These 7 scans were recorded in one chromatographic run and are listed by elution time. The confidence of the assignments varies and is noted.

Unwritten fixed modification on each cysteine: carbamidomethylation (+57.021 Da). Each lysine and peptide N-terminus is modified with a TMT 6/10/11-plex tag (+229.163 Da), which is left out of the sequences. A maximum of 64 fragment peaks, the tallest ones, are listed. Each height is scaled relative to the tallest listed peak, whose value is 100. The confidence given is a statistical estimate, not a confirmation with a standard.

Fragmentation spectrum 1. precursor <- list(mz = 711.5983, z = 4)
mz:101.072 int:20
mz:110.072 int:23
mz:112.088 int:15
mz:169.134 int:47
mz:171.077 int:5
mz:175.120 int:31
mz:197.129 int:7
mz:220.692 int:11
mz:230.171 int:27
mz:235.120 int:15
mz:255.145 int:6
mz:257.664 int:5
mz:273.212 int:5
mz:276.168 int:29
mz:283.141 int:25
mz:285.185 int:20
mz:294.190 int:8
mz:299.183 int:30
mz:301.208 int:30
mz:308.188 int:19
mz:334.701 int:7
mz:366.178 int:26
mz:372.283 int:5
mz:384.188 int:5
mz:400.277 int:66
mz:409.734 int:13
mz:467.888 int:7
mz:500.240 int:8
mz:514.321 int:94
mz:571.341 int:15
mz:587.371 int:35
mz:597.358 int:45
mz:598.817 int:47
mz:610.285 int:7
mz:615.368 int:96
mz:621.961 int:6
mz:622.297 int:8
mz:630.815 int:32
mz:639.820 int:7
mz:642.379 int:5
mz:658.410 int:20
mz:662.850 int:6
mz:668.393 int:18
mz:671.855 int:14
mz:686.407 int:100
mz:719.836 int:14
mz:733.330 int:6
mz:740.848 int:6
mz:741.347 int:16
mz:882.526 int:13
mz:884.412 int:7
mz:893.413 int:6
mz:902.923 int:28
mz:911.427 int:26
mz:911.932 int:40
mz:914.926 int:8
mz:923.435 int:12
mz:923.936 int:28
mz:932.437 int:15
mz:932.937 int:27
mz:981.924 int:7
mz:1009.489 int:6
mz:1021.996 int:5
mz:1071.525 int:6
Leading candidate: AVNTAPVPGQTPHDES(+79.97)DRRTETR
Estimated confidence: toss-up, 55%
Could also be: AVNTAPVPGQT(+79.97)PHDESDRRTETR [long shot, 30%]; another sequence or form [long shot, 15%]
Identified fragments (top candidate): 175.12 y1, 276.17 y2, 409.73 y6^2+, 301.21 b1, 400.28 b2, 514.32 b3, 615.37 b4, 686.41 b5, 882.53 b7, 740.85 y12-H3PO4^2+, 932.44 y16-H3PO4^2+, 597.36 b4-H2O, 668.39 b5-H2O, 273.21 a1, 372.28 a2, 587.37 a4, 658.41 a5, 169.13 internal PV-CO, 197.13 internal PV, 235.12 internal PH, 283.14 internal PGQ, 384.19 internal NTAP, 101.07 immonium Q, 110.07 immonium H, 112.09 immonium R-NH3, 230.17 whole tag, 932.94 y16-H3PO4^2+ isotope

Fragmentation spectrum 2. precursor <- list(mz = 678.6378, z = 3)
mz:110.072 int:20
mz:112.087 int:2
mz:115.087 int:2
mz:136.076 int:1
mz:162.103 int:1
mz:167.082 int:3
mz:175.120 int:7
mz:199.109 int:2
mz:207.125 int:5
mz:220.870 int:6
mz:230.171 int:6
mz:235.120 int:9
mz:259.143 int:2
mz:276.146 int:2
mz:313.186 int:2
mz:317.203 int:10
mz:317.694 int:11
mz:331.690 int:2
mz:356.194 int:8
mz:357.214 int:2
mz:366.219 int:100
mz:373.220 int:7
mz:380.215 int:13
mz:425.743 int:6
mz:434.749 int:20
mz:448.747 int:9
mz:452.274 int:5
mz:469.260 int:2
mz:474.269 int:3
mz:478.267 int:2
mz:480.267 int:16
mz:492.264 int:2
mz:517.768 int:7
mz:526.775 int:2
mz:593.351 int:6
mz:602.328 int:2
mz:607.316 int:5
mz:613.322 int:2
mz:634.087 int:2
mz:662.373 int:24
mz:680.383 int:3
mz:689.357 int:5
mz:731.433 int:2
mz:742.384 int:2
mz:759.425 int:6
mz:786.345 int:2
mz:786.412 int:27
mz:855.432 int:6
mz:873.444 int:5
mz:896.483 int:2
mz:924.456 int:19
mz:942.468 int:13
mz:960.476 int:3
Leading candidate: SYIS(+79.97)PHSS(+79.97)PSQTPTR
Estimated confidence: likely, 80%
Could also be: SYIS(+79.97)PHS(+79.97)SPSQTPTR [long shot, 15%]
Identified fragments (top candidate): 175.12 y1, 373.22 y3, 474.27 y4, 602.33 y5, 689.36 y6, 786.41 y7, 317.20 b1, 480.27 b2, 593.35 b3, 259.14 y2-NH3, 356.19 y3-NH3, 855.43 y8-H3PO4, 942.47 y9-H3PO4, 662.37 b4-H3PO4, 759.43 b5-H3PO4, 896.48 b6-H3PO4, 448.75 b6-H3PO4^2+, 492.26 b7-H3PO4^2+, 452.27 a2, 199.11 internal TP, 207.13 internal PH-CO, 235.12 internal PH, 110.07 immonium H, 112.09 immonium R-NH3, 136.08 immonium Y, 230.17 whole tag

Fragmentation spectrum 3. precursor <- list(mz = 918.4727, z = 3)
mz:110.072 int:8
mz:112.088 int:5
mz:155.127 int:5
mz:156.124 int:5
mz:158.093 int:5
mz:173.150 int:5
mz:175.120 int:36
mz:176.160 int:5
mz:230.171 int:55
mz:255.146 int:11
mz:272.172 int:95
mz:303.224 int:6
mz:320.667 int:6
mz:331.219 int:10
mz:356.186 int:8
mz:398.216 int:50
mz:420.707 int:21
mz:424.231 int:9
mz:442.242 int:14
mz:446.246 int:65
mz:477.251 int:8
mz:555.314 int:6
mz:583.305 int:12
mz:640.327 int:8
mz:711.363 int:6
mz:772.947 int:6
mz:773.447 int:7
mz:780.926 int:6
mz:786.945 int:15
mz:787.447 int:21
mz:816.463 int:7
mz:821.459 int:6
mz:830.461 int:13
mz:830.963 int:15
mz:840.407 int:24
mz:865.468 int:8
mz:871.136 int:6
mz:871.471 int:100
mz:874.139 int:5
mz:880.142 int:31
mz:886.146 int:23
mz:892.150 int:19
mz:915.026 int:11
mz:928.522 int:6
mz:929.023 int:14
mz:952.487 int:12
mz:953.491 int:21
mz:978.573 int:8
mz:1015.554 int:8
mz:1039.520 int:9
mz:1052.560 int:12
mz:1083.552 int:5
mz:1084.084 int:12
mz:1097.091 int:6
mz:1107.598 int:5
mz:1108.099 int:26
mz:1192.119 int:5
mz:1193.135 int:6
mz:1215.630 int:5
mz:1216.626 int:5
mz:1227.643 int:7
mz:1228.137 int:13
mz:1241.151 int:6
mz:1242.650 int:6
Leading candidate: TDHGAEIVYKSPVVSGDTS(+79.97)PR
Estimated confidence: very likely, 95%
Could also be: TDHGAEIVYKSPVVSGDT(+79.97)SPR [long shot, 5%]
Share of listed intensity explained: 55%; Backbone bonds with an ion: 15 of 20
Identified fragments (top candidate): 175.12 y1, 272.17 y2, 331.22 b1, 446.25 b2, 583.31 b3, 640.33 b4, 320.67 b4^2+, 711.36 b5, 356.19 b5^2+, 840.41 b6, 420.71 b6^2+, 953.49 b7, 477.25 b7^2+, 1052.56 b8, 1215.63 b9, 786.95 b10^2+, 830.46 b11^2+, 928.52 b13^2+, 1107.60 b17^2+, 158.09 y1-NH3, 255.15 y2-NH3, 442.24 y4-H3PO4, 1083.55 y11-H3PO4, 821.46 b11-H2O^2+, 1241.15 b20-H3PO4^2+, 303.22 a1, 555.31 a3, 110.07 immonium H, 112.09 immonium R-NH3, 230.17 whole tag, 787.45 b10^2+ isotope, 830.96 b11^2+ isotope, 1216.63 b9 isotope

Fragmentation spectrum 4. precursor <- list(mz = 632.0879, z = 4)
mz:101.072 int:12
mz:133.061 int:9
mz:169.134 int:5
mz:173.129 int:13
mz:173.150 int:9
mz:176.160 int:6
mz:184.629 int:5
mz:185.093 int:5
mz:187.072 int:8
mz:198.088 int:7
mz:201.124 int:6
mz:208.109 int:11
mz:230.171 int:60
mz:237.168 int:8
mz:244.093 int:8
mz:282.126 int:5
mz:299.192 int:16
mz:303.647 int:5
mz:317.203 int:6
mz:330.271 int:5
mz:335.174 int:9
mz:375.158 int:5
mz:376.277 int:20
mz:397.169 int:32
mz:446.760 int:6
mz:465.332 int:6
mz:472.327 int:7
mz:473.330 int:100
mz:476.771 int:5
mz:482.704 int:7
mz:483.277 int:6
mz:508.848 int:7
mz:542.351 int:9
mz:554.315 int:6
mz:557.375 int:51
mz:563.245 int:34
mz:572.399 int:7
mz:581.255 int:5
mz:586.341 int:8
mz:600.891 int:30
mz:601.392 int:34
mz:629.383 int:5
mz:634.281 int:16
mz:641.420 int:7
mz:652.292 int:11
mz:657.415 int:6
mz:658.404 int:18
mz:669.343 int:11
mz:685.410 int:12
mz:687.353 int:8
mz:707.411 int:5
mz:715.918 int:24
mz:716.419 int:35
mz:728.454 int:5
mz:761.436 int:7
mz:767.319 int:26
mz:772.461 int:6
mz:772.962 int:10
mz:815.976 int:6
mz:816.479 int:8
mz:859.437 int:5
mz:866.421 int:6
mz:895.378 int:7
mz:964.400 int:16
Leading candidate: S(+79.97)PSADQSLDDSPSKVPK
Estimated confidence: near certain, 99%
Could also be: none in contention
Share of listed intensity explained: 79%; Backbone bonds with an ion: 15 of 16; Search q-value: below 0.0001
Identified fragments: 376.28 y1, 473.33 y2, 237.17 y2^2+, 572.40 y3, 465.33 y4^2+, 508.85 y5^2+, 557.38 y6^2+, 600.89 y7^2+, 658.40 y8^2+, 715.92 y9^2+, 772.46 y10^2+, 815.98 y11^2+, 397.17 b1, 581.26 b3, 652.29 b4, 767.32 b5, 895.38 b6, 707.41 y9-NH3^2+, 483.28 b3-H3PO4, 563.25 b3-H2O, 554.32 b4-H3PO4, 634.28 b4-H2O, 669.34 b5-H3PO4, 964.40 b7-H2O, 173.13 internal SL-CO, 185.09 internal PS, 187.07 internal AD, 201.12 internal SL, 244.09 internal DQ, 542.35 internal PSK, 629.38 internal SPSK, 641.42 internal PSKV, 101.07 immonium Q, 230.17 whole tag, 601.39 y7^2+ isotope, 716.42 y9^2+ isotope, 772.96 y10^2+ isotope, 816.48 y11^2+ isotope

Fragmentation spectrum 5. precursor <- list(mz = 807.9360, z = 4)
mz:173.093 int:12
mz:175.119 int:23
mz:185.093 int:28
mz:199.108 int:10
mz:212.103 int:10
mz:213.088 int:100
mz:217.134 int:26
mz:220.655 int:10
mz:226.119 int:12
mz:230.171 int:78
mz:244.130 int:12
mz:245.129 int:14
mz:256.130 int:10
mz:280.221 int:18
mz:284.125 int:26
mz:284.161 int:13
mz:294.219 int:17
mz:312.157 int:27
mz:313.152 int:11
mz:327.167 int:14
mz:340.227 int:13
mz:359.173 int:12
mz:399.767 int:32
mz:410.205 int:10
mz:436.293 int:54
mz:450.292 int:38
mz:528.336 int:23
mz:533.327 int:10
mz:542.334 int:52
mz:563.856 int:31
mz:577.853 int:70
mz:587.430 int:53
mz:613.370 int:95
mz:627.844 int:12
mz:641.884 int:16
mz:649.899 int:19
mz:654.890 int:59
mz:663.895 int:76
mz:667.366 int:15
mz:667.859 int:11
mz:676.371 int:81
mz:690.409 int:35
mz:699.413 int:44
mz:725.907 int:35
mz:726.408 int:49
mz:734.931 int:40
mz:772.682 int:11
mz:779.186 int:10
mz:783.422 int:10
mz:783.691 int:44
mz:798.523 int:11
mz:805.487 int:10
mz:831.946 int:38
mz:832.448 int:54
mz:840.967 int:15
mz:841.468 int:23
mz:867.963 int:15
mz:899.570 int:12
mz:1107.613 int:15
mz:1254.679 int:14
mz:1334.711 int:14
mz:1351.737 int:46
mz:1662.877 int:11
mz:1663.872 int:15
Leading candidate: KPNTPSAATAAPDVPFNSTGS(+79.97)FKR
Estimated confidence: likely, 75%
Could also be: KPNTPSAATAAPDVPFNS(+79.97)TGSFKR [long shot, 15%]; KPNTPSAATAAPDVPFNST(+79.97)GSFKR [long shot, 10%]
Identified fragments (top candidate): 175.12 y1, 340.23 y3^2+, 587.43 b1, 294.22 b1^2+, 798.52 b3, 399.77 b3^2+, 899.57 b4, 450.29 b4^2+, 542.33 b6^2+, 577.85 b7^2+, 613.37 b8^2+, 663.90 b9^2+, 699.41 b10^2+, 734.93 b11^2+, 840.97 b13^2+, 805.49 y5-H3PO4, 1107.61 y8-H3PO4, 1254.68 y9-H3PO4, 627.84 y9-H3PO4^2+, 1351.74 y10-H3PO4, 676.37 y10-H3PO4^2+, 725.91 y11-H3PO4^2+, 1662.88 y13-H3PO4, 831.95 y13-H3PO4^2+, 533.33 b6-H2O^2+, 654.89 b9-H2O^2+, 690.41 b10-H2O^2+, 173.09 internal AT, 185.09 internal PS, 199.11 internal TP, 212.10 internal PN, 213.09 internal PD, 217.13 internal PF-CO, 226.12 internal AAT-H2O, 244.13 internal AAT, 245.13 internal PF, 256.13 internal PSA, 284.13 internal APD, 312.16 internal PDV, 313.15 internal PNT, 327.17 internal PSAA, 359.17 internal PFN, 410.21 internal PNTP, 230.17 whole tag, 726.41 y11-H3PO4^2+ isotope, 832.45 y13-H3PO4^2+ isotope, 841.47 b13^2+ isotope, 1663.87 y13-H3PO4 isotope

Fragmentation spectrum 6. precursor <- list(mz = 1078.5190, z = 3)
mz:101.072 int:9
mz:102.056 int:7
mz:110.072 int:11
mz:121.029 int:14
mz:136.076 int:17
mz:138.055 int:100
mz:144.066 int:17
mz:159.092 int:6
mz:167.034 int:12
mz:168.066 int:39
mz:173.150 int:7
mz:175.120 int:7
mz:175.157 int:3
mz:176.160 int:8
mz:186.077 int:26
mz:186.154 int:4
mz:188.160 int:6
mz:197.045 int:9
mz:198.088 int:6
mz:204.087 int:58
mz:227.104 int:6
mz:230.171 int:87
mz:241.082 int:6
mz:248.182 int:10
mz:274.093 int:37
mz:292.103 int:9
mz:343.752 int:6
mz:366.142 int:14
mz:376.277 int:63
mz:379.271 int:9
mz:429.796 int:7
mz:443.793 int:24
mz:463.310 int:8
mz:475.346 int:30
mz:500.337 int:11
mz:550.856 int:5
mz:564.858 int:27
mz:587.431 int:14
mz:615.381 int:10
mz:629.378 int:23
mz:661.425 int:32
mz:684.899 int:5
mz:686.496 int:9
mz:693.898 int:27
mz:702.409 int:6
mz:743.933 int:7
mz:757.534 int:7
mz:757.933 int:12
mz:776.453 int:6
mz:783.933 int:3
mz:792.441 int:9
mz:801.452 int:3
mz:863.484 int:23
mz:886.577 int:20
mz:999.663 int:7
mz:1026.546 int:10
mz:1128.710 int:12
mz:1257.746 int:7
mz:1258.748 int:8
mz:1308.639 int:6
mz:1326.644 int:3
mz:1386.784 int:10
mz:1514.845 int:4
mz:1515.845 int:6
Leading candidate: KVAELEEEQS(+79.97)QGSS(+79.97)SYSDWVK
Estimated confidence: long shot, 35%
Could also be: KVAELEEEQS(+79.97)QGSSS(+79.97)YSDWVK [long shot, 25%]; KVAELEEEQS(+79.97)QGS(+79.97)SSYSDWVK [long shot, 25%]
Identified fragments (top candidate): 376.28 y1, 475.35 y2, 661.43 y3, 776.45 y4, 863.48 y5, 1026.55 y6, 587.43 b1, 686.50 b2, 343.75 b2^2+, 757.53 b3, 379.27 b3^2+, 886.58 b4, 443.79 b4^2+, 999.66 b5, 500.34 b5^2+, 1128.71 b6, 564.86 b6^2+, 1257.75 b7, 629.38 b7^2+, 1386.78 b8, 693.90 b8^2+, 1514.85 b9, 757.93 b9^2+, 1326.64 y10-H3PO4, 684.90 b8-H2O^2+, 792.44 b10-H3PO4^2+, 101.07 immonium Q, 102.06 immonium E, 136.08 immonium Y, 159.09 immonium W, 230.17 whole tag, 1258.75 b7 isotope, 1515.85 b9 isotope

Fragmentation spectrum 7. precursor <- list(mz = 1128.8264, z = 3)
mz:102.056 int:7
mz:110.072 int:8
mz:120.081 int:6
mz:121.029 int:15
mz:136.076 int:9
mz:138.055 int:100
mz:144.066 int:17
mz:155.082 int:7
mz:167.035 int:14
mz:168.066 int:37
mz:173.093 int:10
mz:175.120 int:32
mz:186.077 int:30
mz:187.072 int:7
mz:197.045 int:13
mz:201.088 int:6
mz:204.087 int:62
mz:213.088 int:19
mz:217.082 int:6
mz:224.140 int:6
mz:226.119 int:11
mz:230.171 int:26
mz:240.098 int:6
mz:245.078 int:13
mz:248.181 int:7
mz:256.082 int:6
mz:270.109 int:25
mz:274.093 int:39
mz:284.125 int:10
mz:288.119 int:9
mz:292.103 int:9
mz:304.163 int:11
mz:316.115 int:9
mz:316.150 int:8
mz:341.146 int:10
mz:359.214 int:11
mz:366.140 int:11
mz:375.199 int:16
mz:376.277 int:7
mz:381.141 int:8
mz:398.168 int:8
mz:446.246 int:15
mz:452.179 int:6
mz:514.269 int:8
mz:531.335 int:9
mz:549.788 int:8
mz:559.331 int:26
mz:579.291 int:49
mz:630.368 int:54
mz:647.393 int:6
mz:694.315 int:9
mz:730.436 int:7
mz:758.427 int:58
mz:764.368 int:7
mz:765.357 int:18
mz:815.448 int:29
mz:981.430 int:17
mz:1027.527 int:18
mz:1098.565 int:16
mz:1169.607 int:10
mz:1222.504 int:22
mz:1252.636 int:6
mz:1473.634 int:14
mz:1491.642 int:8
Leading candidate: ESLAQGPDAAT(+79.97)ADELS(+79.97)SLGSDSEANGFAER
Estimated confidence: long shot, 25%
Could also be: ESLAQGPDAATADELS(+79.97)S(+79.97)LGSDSEANGFAER [long shot, 20%]; ESLAQGPDAAT(+79.97)ADELSS(+79.97)LGSDSEANGFAER [long shot, 15%]; ESLAQGPDAATADELSS(+79.97)LGS(+79.97)DSEANGFAER [long shot, 10%]; another sequence or form [long shot, 30%]
Identified fragments (top candidate): 175.12 y1, 304.16 y2, 375.20 y3, 579.29 y5, 764.37 y7, 359.21 b1, 446.25 b2, 559.33 b3, 630.37 b4, 758.43 b5, 815.45 b6, 1027.53 b8, 1098.57 b9, 1169.61 b10, 1222.50 y12-NH3, 1252.64 b11-H3PO4, 531.34 a3, 730.44 a5, 270.11 internal GPD, 284.13 internal PDA, 288.12 internal SEA, 316.12 internal ADE, 341.15 internal GPDA, 398.17 internal QGPD, 102.06 immonium E, 120.08 immonium F, 230.17 whole tag

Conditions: Biological source: Mus musculus. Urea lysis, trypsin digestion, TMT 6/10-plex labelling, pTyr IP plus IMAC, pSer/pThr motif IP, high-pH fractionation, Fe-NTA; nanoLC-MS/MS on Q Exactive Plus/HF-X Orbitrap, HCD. Conditions of this sample: method: TMT labelled, phosphopeptide enrichment, LC-MS/MS. Proteolysis: trypsin. Method used for fragmentation: HCD.